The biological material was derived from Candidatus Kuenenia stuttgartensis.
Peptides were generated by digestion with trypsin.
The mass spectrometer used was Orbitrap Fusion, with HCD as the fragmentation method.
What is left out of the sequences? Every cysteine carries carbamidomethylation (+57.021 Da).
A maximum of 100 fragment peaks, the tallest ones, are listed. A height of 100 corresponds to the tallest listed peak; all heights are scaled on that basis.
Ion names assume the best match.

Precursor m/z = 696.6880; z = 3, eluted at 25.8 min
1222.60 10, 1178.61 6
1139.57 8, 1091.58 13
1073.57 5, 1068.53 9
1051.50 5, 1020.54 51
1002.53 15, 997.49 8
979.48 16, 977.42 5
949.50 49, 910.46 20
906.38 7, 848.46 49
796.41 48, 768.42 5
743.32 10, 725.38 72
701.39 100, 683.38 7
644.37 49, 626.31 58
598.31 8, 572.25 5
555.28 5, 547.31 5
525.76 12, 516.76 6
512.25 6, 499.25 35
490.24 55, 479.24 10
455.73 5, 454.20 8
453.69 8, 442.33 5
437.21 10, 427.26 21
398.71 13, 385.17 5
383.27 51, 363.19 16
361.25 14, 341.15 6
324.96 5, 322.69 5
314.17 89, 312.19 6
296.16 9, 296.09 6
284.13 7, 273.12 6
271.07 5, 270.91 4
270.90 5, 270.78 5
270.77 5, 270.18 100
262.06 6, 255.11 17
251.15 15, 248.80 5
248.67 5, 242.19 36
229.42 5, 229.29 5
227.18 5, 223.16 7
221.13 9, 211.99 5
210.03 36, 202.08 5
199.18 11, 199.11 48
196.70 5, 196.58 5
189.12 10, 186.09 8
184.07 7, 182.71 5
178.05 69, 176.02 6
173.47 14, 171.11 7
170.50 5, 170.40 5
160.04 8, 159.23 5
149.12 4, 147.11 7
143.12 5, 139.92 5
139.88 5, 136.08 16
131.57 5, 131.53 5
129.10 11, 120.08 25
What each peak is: 147.11: y1 +K; 361.25: y3 +TL; 547.31: y5 +GE; 644.37: y6 +P; 322.69: y6^2; 701.39: y7 +G; 848.46: y8 +F; 949.50: y9 +T; 1020.54: y10 +A; 1091.58: y11 +A; 1178.61: y12 +S; 251.15: b2 +HL; 479.24: b5 +NGG; 626.31: b6 +F; 725.38: b7 +V; 363.19: b7^2; 796.41: b8 +A; 398.71: b8^2; 910.46: b9 +N; 455.73: b9^2; 997.49: b10 +S; 499.25: b10^2; 1068.53: b11 +A; 1139.57: b12 +A; 129.10: y1-H2O; 242.19: y2-H2O; 314.17: y6-NH3^2; 683.38: y7-H2O; 1002.53: y10-H2O; 1073.57: y11-H2O; 979.48: b10-H2O; 490.24: b10-H2O^2; 1051.50: b11-NH3; 525.76: b11-H2O^2; 1222.60: b13-H2O; 223.16: a2; 598.31: a6; 768.42: a8; 143.12: int VA-CO; 171.11: int VA; 184.07: int NS-H2O; 186.09: int AN; 202.08: int NS; 255.11: int ANS-H2O; 273.12: int ANS; 284.13: int PGE; 341.15: int GPGE; 385.17: int PGET; 120.08: F immonium
Proposed sequence: HLNGGFVANSAATFGPGETLK [0.99]
Modifications: none | Elemental formula: C93H142N26O29 | Precursor error: -0.7 ppm | Matched intensity: 63% | Bond coverage: 15 of 20 | Protein: Rubrerythrin-2 (rbr, Q1Q539) | Residues: 62-82 | Species: Kuenenia stuttgartiensis | Precursor neutral mass: 2087.042 Da